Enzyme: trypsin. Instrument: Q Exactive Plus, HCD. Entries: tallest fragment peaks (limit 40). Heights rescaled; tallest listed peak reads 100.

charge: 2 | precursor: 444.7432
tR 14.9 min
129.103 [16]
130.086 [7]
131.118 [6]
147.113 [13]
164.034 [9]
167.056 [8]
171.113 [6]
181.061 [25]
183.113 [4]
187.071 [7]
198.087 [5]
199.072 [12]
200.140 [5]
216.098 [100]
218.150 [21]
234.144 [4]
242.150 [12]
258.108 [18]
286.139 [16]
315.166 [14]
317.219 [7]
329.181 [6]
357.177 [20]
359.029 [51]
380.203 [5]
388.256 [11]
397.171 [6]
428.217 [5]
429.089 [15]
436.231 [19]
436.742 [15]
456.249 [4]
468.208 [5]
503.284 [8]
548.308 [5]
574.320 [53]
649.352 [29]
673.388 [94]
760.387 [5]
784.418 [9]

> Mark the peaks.
129.10 y1-H2O, 130.09 y1-NH3, 147.11 y1, 171.11 internal VA, 187.07 internal AD, 198.09 b2-H2O, 199.07 b2-NH3, 200.14 y2-H2O, 216.10 b2, 218.15 y2, 242.15 internal AVA, 258.11 internal ADA, 286.14 internal VAD, 315.17 b3, 317.22 y3, 357.18 internal VADA, 388.26 y4, 436.23 precursor-NH3++, 503.28 y5, 574.32 y6, 673.39 y7, 784.42 y8-NH3

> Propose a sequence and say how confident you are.
SQVADAVAK 99%

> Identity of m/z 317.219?
The peak at m/z 317.219 comes from y3, that is, the last 3 residues (VAK), charge 1+.